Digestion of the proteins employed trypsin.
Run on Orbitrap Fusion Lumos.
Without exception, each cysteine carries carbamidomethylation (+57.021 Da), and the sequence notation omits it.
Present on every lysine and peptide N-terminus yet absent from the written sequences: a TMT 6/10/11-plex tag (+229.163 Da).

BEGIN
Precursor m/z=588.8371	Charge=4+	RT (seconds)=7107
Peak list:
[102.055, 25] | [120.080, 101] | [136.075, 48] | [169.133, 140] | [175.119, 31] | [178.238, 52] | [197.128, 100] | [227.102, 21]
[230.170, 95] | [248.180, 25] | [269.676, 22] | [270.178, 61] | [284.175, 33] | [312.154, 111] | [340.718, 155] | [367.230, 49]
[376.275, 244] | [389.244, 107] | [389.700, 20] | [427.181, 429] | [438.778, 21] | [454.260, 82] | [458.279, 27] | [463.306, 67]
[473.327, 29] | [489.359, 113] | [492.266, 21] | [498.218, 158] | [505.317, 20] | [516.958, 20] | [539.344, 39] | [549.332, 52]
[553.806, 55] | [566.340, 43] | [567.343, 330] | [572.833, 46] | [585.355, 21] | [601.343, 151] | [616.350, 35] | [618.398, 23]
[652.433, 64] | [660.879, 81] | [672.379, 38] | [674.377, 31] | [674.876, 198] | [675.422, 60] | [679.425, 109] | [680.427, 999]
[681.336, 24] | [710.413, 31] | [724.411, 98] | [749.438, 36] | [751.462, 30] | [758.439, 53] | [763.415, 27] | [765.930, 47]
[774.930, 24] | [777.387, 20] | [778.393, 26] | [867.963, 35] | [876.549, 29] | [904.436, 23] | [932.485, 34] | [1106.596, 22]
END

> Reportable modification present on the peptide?
Nope.

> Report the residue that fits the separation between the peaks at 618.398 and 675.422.
The distance between the peaks is 57.024, which fits the residue mass of glycine (G), 57.021.

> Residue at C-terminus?
K, that is, lysine.

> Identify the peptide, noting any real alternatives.
IDVDKDGFVTEGELK 0.99

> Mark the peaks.
376.275 y1+; 489.359 y2+; 618.398 y3+; 675.422 y4+; 458.279 b2+; 672.379 b4+; 572.833 b6++; 601.343 b7++; 674.876 b8++; 724.411 b9++; 774.930 b10++; 867.963 b12++; 932.485 b13++; 765.930 b10-H2O++; 102.055 immonium E; 120.080 immonium F; 230.170 cleaved tag

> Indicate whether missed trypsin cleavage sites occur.
The sequence shows 1: after K5.

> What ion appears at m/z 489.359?
What appears at m/z 489.359 is y2+, namely the last 2 residues (LK), charge 1+.

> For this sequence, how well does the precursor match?
The calculated m/z is 588.8371, so the error is 0.0 ppm.